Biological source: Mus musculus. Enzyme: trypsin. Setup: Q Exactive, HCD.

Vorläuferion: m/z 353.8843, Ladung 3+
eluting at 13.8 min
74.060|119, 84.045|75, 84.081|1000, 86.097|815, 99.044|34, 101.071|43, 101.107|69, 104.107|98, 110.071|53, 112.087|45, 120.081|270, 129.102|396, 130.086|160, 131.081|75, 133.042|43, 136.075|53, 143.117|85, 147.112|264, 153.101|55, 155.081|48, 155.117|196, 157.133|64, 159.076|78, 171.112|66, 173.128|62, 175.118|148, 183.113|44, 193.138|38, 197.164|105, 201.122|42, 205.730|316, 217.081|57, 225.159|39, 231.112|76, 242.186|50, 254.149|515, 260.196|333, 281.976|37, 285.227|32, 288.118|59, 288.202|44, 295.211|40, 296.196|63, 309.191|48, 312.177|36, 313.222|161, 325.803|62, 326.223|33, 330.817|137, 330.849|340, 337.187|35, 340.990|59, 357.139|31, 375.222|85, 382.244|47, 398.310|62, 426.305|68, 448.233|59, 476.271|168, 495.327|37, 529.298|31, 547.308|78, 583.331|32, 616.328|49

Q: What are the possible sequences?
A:
- KIALSATDLK (prob. 99%)

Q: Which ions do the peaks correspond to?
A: {"imm. K-NH3": 84.081, "imm. L/I": 86.097, "y_1-H2O": 129.102, "y_2": 260.196, "y_1": 147.112, "y_4": 476.271, "b_3": 313.222, "y_1-NH3": 130.086, "y_1^2+": 74.060, "y_3": 375.222, "y_5": 547.308, "a_1": 101.107, "b_4": 426.305, "b_3-NH3": 296.196, "a_4": 398.310, "internal ATD": 288.118, "b_2": 242.186, "y_6-H2O": 616.328, "b_3-H2O": 295.211, "b_2-NH3": 225.159, "b_5-H2O": 495.327, "a_3": 285.227, "y_5-H2O": 529.298}

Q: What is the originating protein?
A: Myomesin-1 (Myom1, Q62234), residues 1440 to 1449.

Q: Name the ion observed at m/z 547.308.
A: The identity of the m/z 547.308 peak is y_5: the last 5 residues (ATDLK), charge 1+.

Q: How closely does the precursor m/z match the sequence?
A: Since the calculated m/z is 353.8851, the error works out to -2.3 ppm.